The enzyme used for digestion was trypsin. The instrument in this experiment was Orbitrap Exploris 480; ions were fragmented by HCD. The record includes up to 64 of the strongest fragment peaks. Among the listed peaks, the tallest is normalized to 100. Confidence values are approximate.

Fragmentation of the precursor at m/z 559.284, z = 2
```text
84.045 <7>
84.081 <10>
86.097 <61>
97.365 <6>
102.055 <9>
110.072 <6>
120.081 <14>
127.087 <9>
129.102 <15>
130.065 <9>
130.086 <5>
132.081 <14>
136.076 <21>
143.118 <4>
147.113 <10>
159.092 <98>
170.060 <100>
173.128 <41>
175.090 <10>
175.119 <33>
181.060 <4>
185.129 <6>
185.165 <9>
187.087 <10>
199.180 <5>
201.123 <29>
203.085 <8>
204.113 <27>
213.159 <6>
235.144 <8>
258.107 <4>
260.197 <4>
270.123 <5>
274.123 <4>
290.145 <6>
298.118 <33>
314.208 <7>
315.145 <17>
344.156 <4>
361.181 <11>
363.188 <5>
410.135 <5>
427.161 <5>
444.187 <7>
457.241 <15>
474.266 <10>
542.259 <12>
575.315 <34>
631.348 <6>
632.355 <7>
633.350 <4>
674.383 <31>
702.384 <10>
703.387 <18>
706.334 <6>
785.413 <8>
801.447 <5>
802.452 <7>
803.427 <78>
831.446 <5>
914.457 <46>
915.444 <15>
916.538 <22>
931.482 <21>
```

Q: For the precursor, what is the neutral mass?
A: 1116.553 Da; that is (m/z − 1.00728) times 2.

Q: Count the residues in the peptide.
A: Number of residues: 9.

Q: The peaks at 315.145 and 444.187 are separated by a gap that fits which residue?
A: The spacing comes out at 129.042. That corresponds to glutamate (E), residue mass 129.043.

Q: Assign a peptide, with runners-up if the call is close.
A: WQEVTLADR, probability 0.99

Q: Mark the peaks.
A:
| m/z | ion |
|---|---|
| 84.05 | imm E-H2O |
| 86.10 | imm L/I |
| 102.06 | imm E |
| 159.09 | imm W |
| 173.13 | VT-CO internal |
| 175.12 | y1 |
| 185.13 | LA internal |
| 201.12 | VT internal |
| 258.11 | QE internal |
| 290.15 | y2 |
| 298.12 | b2-NH3 |
| 314.21 | VTL internal |
| 315.15 | b2 |
| 344.16 | y3-NH3 |
| 361.18 | y3 |
| 427.16 | b3-NH3 |
| 444.19 | b3 |
| 457.24 | y4-NH3 |
| 474.27 | y4 |
| 575.32 | y5 |
| 674.38 | y6 |
| 785.41 | y7-H2O |
| 803.43 | y7 |
| 914.46 | y8-NH3 |
| 931.48 | y8 |